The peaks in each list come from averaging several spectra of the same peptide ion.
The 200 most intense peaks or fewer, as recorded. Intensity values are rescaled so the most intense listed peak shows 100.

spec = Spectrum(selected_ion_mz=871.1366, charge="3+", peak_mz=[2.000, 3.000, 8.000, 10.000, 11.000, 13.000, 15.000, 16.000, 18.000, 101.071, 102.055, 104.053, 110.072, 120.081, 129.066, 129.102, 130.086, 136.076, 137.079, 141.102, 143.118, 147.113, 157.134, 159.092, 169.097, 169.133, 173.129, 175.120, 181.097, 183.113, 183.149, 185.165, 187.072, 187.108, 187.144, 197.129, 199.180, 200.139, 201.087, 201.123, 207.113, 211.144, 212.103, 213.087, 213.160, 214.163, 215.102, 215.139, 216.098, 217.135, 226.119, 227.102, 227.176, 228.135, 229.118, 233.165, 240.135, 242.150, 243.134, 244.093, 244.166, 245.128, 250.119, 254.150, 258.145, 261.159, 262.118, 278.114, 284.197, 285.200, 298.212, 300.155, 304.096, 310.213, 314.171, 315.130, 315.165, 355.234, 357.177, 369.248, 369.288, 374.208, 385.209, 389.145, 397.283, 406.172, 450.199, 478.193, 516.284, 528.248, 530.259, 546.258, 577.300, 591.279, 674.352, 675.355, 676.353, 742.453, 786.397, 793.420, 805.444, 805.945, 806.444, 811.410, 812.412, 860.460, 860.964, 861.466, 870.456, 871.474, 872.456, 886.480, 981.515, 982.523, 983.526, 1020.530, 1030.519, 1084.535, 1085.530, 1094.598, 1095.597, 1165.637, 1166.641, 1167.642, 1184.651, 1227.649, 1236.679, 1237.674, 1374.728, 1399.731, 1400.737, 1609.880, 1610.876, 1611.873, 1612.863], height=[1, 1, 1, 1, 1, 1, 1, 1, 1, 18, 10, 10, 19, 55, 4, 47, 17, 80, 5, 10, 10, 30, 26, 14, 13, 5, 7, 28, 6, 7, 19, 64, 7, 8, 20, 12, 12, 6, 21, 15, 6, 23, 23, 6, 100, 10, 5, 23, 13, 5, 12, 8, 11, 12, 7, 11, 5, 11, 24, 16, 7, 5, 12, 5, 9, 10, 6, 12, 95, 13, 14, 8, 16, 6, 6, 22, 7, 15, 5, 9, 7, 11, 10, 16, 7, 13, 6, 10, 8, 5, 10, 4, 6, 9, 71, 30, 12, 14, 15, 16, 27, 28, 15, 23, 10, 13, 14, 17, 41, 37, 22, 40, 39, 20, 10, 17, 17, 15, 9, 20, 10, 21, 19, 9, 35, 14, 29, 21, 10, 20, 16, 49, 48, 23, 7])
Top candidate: VLALAENYQPLYAALGLHPGMLEK [99%]
Chemical formula: C121H191N29O33S
Explained intensity: 66%
Bond coverage: 13 of 23
Protein: Uncharacterized metal-dependent hydrolase YjjV (yjjV, P39408)
Location: 49-72
Protein's organism: Escherichia coli
Order not fixed by the main ion series: V1-L2, A5-Q9, P10-L11, G16-L17, G20-E23
Annotated peaks: 101.07 -> immonium Q, 102.06 -> immonium E, 104.05 -> immonium M, 110.07 -> immonium H, 129.10 -> y1-H2O, 130.09 -> y1-NH3, 136.08 -> immonium Y, 137.08 -> immonium Y 13C, 147.11 -> y1, 183.15 -> PL-CO internal, 185.17 -> a2, 201.09 -> AE internal, 211.14 -> PL internal, 213.16 -> b2, 214.16 -> b2 13C, 215.14 -> LE-CO internal, 216.10 -> EN-CO internal, 217.14 -> ML-CO internal, 226.12 -> QP internal, 242.15 -> ALG internal, 243.13 -> LE internal, 244.09 -> EN internal, 245.13 -> ML internal, 250.12 -> NY-CO internal, 258.15 -> y2-H2O, 278.11 -> NY internal, 284.20 -> b3, 285.20 -> b3 13C, 298.21 -> LAL internal, 314.17 -> LAE internal, 315.13 -> AEN internal, 355.23 -> ALGL internal, 369.25 -> LALA internal, 369.29 -> a4, 374.21 -> PLY internal, 385.21 -> ALAE internal, 397.28 -> b4, 406.17 -> NYQ internal, 478.19 -> AENY internal, 516.28 -> PLYAA internal, 528.25 -> PGMLE internal, 577.30 -> y5, 674.35 -> y6, 675.36 -> y6 13C, 676.35 -> y6 13C2, 805.44 -> y15++, 805.95 -> y15++ 13C, 806.44 -> y15++ 13C2, 811.41 -> y7, 812.41 -> y7 13C, 860.46 -> y16-H2O++, 860.96 -> y16-H2O++ 13C, 861.47 -> y16-H2O++ 13C2, 981.52 -> y9, 982.52 -> y9 13C, 983.53 -> y9 13C2, 1094.60 -> y10, 1095.60 -> y10 13C, 1165.64 -> y11, 1166.64 -> y11 13C, 1167.64 -> y11 13C2, 1236.68 -> y12, 1237.67 -> y12 13C, 1399.73 -> y13, 1400.74 -> y13 13C, 1609.88 -> y15, 1610.88 -> y15 13C, 1611.87 -> y15 13C2, 1612.86 -> y15 13C3

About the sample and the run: Organism(s): Escherichia coli. MS2 fragmentation method: HCD.